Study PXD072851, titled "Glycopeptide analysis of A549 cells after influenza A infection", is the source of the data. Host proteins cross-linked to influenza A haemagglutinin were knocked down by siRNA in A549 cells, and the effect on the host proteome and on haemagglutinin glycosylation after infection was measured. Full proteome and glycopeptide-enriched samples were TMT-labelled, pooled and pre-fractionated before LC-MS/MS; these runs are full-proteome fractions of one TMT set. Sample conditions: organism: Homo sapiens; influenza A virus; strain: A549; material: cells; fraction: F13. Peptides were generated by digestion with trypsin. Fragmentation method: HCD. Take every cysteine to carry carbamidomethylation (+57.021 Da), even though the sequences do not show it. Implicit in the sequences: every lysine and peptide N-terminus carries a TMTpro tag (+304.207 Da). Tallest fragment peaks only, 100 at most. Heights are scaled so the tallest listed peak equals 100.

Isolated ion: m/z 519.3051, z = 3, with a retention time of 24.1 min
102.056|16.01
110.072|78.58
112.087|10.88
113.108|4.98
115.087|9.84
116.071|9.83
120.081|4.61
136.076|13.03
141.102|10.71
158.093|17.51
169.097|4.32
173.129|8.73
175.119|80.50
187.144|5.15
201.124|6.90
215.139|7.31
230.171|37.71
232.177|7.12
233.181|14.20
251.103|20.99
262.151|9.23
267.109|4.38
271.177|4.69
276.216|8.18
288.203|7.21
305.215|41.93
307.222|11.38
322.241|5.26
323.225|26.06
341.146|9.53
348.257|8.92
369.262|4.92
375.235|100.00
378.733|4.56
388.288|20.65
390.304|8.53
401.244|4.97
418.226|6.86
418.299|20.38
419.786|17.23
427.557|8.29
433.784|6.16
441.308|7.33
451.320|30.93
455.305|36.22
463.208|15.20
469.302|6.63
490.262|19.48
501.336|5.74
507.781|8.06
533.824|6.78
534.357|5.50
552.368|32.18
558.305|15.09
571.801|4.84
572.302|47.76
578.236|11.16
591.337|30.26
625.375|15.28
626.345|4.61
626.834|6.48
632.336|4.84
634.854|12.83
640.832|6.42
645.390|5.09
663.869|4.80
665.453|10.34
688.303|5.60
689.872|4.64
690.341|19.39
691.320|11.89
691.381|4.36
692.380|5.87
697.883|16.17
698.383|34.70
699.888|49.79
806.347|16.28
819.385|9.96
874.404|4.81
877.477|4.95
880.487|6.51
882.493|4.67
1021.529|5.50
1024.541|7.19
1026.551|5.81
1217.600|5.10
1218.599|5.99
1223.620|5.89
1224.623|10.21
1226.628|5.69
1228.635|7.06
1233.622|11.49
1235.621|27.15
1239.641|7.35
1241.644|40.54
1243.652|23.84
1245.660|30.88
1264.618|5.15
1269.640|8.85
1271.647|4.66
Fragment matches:
m/z 175.12: y1 +R
m/z 288.20: y2 +L
m/z 375.24: y3 +S
m/z 490.26: y4 +D
m/z 690.34: y6 +AE
m/z 819.39: y7 +E
m/z 369.26: b1++ +K
m/z 433.78: b2++ +E
m/z 469.30: b3++ +A
m/z 533.82: b4++ +E
m/z 591.34: b5++ +D
m/z 634.85: b6++ +S
m/z 158.09: y1-NH3
m/z 271.18: y2-NH3
m/z 626.35: b6-NH3++
m/z 102.06: imm. E
m/z 112.09: imm. R-NH3
m/z 305.22: tag ion
Interpretation: KEAEDSLR - secure
Monoisotopic mass: 1554.8863 Da | Precursor error: +4.6 ppm | Share of listed intensity explained: 27% | Cleavages seen: 7 of 7 | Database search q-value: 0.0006 | Precursor neutral mass: 1554.893 Da | Residues the ladder does not order: none